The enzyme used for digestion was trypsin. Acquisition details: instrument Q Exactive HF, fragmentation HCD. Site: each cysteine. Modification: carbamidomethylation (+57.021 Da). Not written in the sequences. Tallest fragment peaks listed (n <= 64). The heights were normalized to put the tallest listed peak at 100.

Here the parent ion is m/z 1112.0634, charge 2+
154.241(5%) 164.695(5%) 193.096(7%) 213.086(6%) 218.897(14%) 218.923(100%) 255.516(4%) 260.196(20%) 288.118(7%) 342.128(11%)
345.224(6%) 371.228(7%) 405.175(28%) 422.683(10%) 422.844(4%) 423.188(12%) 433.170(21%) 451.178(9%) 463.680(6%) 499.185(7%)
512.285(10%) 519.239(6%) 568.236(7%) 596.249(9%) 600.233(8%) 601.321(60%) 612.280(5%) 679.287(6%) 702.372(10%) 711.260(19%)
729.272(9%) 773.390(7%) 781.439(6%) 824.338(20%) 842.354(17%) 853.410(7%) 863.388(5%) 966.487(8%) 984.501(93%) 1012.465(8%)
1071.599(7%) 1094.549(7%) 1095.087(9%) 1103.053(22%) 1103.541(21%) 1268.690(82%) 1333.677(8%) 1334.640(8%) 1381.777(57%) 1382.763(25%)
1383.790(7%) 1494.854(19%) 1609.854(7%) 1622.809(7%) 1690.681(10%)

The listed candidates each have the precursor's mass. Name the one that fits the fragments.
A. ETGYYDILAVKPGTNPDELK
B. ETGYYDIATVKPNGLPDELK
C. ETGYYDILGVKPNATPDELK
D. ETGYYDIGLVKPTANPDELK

ETGYYDILGVKPNATPDELK, candidate C. Per candidate, the matched b and y ions number 11 for A, 10 for B, 15 for C and 12 for D.

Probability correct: 99%
Peaks accounted for: b2-18 213.086 | y2 260.196 | b3 288.118 | int(PDE) 342.128 | y3-18 371.228 | a4 423.188 | b4-18 433.170 | b4 451.178 | int(GYYD) 499.185 | y5 601.321 | y6 702.372 | b6-18 711.260 | b6 729.272 | y7 773.390 | b7-18 824.338 | b7 842.354 | y9-18 966.487 | y9 984.501 | b9 1012.465 | parent-18^2+ 1103.053 | parent-17^2+ 1103.541 | y12 1268.690 | y13 1381.777 | y14 1494.854 | y15 1609.854 | b15 1622.809